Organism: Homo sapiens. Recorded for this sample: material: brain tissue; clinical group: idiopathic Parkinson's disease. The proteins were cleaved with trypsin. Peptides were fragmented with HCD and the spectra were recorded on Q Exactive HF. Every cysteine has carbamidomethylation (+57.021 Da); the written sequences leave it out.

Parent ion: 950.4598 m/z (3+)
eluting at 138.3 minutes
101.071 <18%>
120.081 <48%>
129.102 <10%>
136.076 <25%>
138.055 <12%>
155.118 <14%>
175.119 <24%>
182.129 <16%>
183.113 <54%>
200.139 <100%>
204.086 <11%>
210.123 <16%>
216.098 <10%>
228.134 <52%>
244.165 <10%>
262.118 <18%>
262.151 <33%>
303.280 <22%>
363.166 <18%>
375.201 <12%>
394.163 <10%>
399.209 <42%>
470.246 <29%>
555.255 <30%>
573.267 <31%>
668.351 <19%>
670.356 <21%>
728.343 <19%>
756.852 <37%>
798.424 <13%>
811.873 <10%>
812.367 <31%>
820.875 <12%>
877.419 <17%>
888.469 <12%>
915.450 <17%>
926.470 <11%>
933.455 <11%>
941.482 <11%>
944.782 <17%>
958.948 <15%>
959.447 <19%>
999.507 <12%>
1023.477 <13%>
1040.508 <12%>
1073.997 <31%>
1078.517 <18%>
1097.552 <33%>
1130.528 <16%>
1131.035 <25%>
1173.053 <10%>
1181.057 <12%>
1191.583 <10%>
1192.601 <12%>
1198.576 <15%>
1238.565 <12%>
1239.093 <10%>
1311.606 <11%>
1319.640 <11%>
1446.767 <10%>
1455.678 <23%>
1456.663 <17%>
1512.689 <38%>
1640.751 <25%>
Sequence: QVFNTLTEYIQGPCTGNQQSLAHSR (99%)
Formula: C121H189N37O41S
Theoretical neutral mass: 2848.3562 Da
Mass error: +0.5 ppm
Bond coverage: 21 of 24
From protein: Ryanodine receptor 2 (RYR2, Q92736)
Protein positions: 3915-3939
Protein's organism: Homo sapiens
Residues the ladder does not order: Q1-V2, P13-C14, S20-L21
Peaks accounted for:
- 101.071: a1
- 120.081: imm. F
- 136.076: imm. Y
- 175.119: y1
- 200.139: a2
- 210.123: b2-H2O
- 216.098: internal NT
- 228.134: b2
- 262.118: internal FN
- 262.151: y2
- 363.166: internal FNT
- 375.201: b3
- 394.163: internal TEY
- 399.209: y3
- 470.246: y4
- 573.267: b5-NH3
- 670.356: y6
- 728.343: y13^2+
- 756.852: y14^2+
- 798.424: y7
- 811.873: y15-H2O^2+
- 812.367: y15-NH3^2+
- 820.875: y15^2+
- 877.419: y16^2+
- 915.450: b8-H2O
- 926.470: y8
- 933.455: b8
- 944.782: precursor-NH3^3+
- 958.948: y17^2+
- 959.447: y17^2+ iso1
- 1023.477: y18^2+
- 1040.508: y9
- 1073.997: y19^2+
- 1078.517: b9-H2O
- 1097.552: y10
- 1130.528: y20^2+
- 1131.035: y20^2+ iso1
- 1181.057: y21^2+
- 1191.583: b10-H2O
- 1192.601: b10-NH3
- 1198.576: y11
- 1311.606: y23^2+
- 1319.640: b11-H2O
- 1455.678: y13
- 1512.689: y14
- 1640.751: y15